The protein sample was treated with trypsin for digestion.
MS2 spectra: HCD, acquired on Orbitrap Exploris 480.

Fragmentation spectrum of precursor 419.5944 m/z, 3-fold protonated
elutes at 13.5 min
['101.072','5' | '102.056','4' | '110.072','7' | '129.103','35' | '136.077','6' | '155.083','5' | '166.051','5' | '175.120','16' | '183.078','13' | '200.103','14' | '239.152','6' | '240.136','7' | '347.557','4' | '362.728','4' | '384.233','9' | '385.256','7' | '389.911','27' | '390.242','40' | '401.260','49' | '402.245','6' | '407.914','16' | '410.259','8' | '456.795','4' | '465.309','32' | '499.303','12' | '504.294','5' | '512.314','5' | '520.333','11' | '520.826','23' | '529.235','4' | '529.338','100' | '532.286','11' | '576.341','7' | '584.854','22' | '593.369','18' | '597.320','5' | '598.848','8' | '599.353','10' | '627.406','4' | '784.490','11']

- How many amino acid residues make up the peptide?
  Length: 10 residues.

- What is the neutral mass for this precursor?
  1255.761 Da [(m/z − 1.00728) × 3].

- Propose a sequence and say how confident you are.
  * AQQKPLRFLR 99%

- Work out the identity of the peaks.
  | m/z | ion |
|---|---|
| 175.120 | y1 |
| 401.260 | y6^2 |
| 465.309 | y7^2 |
| 529.338 | y8^2 |
| 593.369 | y9^2 |
| 200.103 | b2 |
| 784.490 | y6-NH3 |
| 456.795 | y7-NH3^2 |
| 520.826 | y8-NH3^2 |
| 584.854 | y9-NH3^2 |
| 183.078 | b2-NH3 |
| 627.406 | internal PLRFL |
| 101.072 | Imm-Q |

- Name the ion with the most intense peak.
  m/z 529.338 = y8^2; the last 8 residues (QKPLRFLR), charge 2+.

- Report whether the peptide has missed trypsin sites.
  The count is 1, after R7.

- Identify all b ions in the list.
  b2.

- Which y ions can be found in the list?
  y1, y6, y7, y8 and y9.